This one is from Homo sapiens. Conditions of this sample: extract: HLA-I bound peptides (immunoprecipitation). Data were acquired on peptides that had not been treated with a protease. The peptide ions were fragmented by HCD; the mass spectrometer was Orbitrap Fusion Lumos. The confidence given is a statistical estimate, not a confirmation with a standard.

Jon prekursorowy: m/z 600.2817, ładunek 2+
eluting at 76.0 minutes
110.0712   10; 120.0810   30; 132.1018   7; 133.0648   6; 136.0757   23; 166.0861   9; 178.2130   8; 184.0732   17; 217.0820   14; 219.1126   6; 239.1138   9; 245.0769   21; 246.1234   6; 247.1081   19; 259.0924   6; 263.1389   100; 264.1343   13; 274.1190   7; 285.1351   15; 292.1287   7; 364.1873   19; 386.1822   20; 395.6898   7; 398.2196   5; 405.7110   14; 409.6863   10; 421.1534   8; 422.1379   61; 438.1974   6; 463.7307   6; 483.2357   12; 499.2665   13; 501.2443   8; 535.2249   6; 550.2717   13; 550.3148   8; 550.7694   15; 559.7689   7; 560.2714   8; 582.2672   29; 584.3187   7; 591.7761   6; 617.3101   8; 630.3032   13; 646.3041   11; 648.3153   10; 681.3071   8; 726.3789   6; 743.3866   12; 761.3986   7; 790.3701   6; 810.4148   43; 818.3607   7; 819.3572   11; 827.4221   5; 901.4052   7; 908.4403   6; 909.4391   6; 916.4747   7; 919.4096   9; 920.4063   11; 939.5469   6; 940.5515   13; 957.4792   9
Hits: {"QYM[Oxidation]IFHTPF": "99%"}
Modified residues: oxidation on M3; Precursor mass error: +0.6 ppm; Share of listed intensity explained: 58%; Source protein: Hydroxymethylglutaryl-CoA synthase, mitochondrial (HMGCS2, P54868); Location: 296-304; Precursor neutral mass: 1198.549 Da; Stretches of unproven order: Q1-Y2
Assignments: 263.1389 is y2 | 422.1379 is b3-NH3 | 120.0810 is F immonium | 136.0757 is Y immonium | 386.1822 is int FHT | 364.1873 is y3 | 285.1351 is int FH | 499.2665 is int IFHT | 630.3032 is y5-H2O | 264.1343 is a2 | 483.2357 is y4-H2O | 743.3866 is y6-H2O | 819.3572 is b6-NH3 | 920.4063 is b7-NH3 | 409.6863 is b6-H2O^2 | 110.0712 is H immonium | 648.3153 is y5 | 919.4096 is b7-H2O | 239.1138 is int HT | 166.0861 is y1 | 501.2443 is y4 | 421.1534 is b3-H2O | 681.3071 is b5-H2O | 761.3986 is y6 | 292.1287 is b2 | 274.1190 is b2-H2O | 818.3607 is b6-H2O | 909.4391 is y7 iso1 | 535.2249 is b4-NH3 | 908.4403 is y7 | 398.2196 is int IFH